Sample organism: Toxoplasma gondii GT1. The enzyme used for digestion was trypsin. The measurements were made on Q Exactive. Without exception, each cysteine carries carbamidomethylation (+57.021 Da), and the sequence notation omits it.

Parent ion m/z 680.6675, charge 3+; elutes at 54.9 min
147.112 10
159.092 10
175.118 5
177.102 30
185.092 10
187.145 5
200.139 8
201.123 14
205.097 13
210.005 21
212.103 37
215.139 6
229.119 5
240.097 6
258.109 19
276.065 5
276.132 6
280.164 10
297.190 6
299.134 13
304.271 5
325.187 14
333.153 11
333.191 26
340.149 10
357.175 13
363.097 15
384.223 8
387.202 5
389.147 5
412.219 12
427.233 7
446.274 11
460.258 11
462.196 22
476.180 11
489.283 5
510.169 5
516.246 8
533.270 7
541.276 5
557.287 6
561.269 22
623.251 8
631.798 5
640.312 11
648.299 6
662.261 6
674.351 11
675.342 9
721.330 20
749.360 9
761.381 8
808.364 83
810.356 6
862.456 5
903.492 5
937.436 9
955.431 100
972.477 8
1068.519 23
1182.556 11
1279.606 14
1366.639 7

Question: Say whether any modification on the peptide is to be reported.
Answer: No modifications to list.

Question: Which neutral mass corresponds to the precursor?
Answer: Computed: 2038.981 Da. Method: (m/z − 1.00728) × 3.

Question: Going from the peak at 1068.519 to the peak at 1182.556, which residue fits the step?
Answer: Taking the difference yields 114.037, in agreement with asparagine (N), residue mass 114.043.

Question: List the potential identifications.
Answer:
#1 GFQEVISPNIFSCDLWK, 99%

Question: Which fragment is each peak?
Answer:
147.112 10 y(1)
159.092 10 immonium W
175.118 5 n/a
177.102 30 a(2)
185.092 10 internal-SP
187.145 5 n/a
200.139 8 n/a
201.123 14 internal-IS
205.097 13 b(2)
210.005 21 n/a
212.103 37 internal-PN
215.139 6 n/a
229.119 5 internal-EV
240.097 6 internal-QE-H2O
258.109 19 internal-QE
276.065 5 internal-CD
276.132 6 internal-FQ
280.164 10 n/a
297.190 6 n/a
299.134 13 internal-SPN
304.271 5 n/a
325.187 14 internal-PNI
333.153 11 b(3)
333.191 26 y(2)
340.149 10 n/a
357.175 13 internal-QEV
363.097 15 internal-SCD
384.223 8 n/a
387.202 5 n/a
389.147 5 internal-CDL
412.219 12 internal-ISPN
427.233 7 n/a
446.274 11 y(3)
460.258 11 n/a
462.196 22 b(4)
476.180 11 internal-SCDL
489.283 5 n/a
510.169 5 n/a
516.246 8 n/a
533.270 7 a(5)
541.276 5 n/a
557.287 6 n/a
561.269 22 b(5)
623.251 8 n/a
631.798 5 y(10)-NH3++
640.312 11 y(10)++
648.299 6 n/a
662.261 6 n/a
674.351 11 b(6)
675.342 9 n/a
721.330 20 y(5)
749.360 9 n/a
761.381 8 b(7)
808.364 83 y(6)
810.356 6 n/a
862.456 5 n/a
903.492 5 n/a
937.436 9 n/a
955.431 100 y(7)
972.477 8 b(9)
1068.519 23 y(8)
1182.556 11 y(9)
1279.606 14 y(10)
1366.639 7 y(11)

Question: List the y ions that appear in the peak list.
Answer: y1, y2, y3, y5, y6, y7, y8, y9, y10 and y11.

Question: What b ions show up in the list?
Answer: b2, b3, b4, b5, b6, b7 and b9.